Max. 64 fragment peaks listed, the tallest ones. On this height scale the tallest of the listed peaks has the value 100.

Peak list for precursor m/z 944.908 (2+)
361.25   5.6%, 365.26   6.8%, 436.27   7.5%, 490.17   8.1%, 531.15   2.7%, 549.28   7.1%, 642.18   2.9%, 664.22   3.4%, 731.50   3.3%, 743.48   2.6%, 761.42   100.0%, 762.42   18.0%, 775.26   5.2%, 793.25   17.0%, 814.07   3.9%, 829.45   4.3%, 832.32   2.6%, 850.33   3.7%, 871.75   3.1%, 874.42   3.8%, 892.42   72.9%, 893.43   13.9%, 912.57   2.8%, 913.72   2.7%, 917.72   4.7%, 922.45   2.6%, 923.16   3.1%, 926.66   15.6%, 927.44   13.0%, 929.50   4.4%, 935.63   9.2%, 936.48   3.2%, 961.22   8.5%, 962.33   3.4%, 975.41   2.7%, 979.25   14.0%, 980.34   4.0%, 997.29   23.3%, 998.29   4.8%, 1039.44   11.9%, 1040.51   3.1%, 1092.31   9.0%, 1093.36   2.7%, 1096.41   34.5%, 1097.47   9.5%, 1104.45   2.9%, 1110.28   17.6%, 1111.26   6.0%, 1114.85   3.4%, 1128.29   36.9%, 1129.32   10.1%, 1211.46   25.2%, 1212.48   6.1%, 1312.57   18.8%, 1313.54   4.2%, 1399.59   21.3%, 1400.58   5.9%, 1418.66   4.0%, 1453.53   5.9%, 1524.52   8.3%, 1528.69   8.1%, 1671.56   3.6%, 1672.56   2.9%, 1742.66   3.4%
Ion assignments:
m/z 365.26: y3
m/z 436.27: y4
m/z 490.17: b4
m/z 549.28: y5
m/z 664.22: y6
m/z 743.48: y7-H2O
m/z 761.42: y7
m/z 762.42: y7 iso1
m/z 775.26: b7-H2O
m/z 793.25: b7
m/z 829.45: y15²⁺
m/z 832.32: b8-H2O
m/z 850.33: b8
m/z 874.42: y8-H2O
m/z 892.42: y8
m/z 893.43: y8 iso1
m/z 935.63: parent-H2O²⁺
m/z 979.25: b9-H2O
m/z 980.34: b9-H2O iso1
m/z 997.29: b9
m/z 998.29: b9 iso1
m/z 1039.44: y9
m/z 1040.51: y9 iso1
m/z 1096.41: y10
m/z 1097.47: y10 iso1
m/z 1110.28: b10-H2O
m/z 1111.26: b10-H2O iso1
m/z 1128.29: b10
m/z 1129.32: b10 iso1
m/z 1211.46: y11
m/z 1212.48: y11 iso1
m/z 1312.57: y12
m/z 1313.54: y12 iso1
m/z 1399.59: y13
m/z 1400.58: y13 iso1
m/z 1453.53: b13
m/z 1524.52: b14
m/z 1528.69: y14
m/z 1671.56: b15
m/z 1672.56: b15 iso1
m/z 1742.66: b16
Ranking:
1) C[+57.0215]AEESTDGFMPDLAFAK [99%]
Mods: carbamidomethylation on C1 | Chemical formula: C81H121N19O29S2 | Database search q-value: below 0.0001 | Order not shown by the fragments: C1-A2

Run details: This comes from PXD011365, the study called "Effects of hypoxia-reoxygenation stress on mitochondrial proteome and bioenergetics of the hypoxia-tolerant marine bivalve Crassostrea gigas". The analysed material came from Magallana gigas. The sample: material: gill mitochondria; extract: phosphoprotein-enriched mitochondrial proteins. Proteins were proteolysed with trypsin. Expect fragment mass errors of up to 0.5 m/z.